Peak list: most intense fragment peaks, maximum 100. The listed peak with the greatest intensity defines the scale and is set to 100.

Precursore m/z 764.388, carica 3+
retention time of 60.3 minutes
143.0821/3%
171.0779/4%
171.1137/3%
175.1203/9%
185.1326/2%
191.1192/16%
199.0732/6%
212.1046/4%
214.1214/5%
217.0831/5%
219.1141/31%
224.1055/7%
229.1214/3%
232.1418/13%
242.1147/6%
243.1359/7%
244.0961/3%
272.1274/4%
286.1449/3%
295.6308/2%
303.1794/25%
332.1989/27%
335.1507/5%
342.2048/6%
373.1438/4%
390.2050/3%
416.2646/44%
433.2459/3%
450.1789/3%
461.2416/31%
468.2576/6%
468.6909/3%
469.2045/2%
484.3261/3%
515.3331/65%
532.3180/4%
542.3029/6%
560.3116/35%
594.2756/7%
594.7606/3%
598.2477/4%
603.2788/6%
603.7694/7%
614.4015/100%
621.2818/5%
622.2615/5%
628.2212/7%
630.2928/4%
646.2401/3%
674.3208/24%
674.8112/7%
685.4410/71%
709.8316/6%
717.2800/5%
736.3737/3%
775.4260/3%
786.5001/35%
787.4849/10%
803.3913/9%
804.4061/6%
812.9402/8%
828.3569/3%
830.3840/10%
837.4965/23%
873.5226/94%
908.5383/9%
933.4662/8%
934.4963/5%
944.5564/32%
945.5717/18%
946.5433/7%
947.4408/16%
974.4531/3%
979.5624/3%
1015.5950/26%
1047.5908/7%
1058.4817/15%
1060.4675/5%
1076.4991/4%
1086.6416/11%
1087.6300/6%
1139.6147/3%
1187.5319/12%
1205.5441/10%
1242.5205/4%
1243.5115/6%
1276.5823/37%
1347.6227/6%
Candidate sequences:
  AFLEVNEEGSEAAASTAVVIAGR [0.99]
PTMs: none
Elemental formula: C98H159N27O36
Share of listed intensity explained: 70%
Bond coverage: 17 of 22
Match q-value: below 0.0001
Observed mass: 2290.142 Da
Residues the ladder does not order: A1-F2, N6-E7, E8-S10, S15-T16
What each peak is: 143.0821 = int AA, 171.1137 = int AV, 175.1203 = y1, 191.1192 = a2, 199.0732 = int SE-H2O, 214.1214 = int VN, 217.0831 = int SE, 219.1141 = b2, 229.1214 = int EV, 232.1418 = y2, 243.1359 = int LE, 244.0961 = int NE, 272.1274 = int EAA, 303.1794 = y3, 332.1989 = b3, 342.2048 = int LEV, 390.2050 = int FLE, 416.2646 = y4, 433.2459 = a4, 461.2416 = b4, 515.3331 = y5, 532.3180 = a5, 542.3029 = b5-H2O, 560.3116 = b5, 614.4015 = y6, 685.4410 = y7, 736.3737 = y16-NH3(2+), 803.3913 = b7, 873.5226 = y9, 944.5564 = y10, 1015.5950 = y11, 1058.4817 = b10-H2O, 1076.4991 = b10, 1086.6416 = y12, 1187.5319 = b11-H2O, 1205.5441 = b11, 1276.5823 = b12, 1347.6227 = b13

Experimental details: Taxon: Homo sapiens. For digestion, trypsin was used.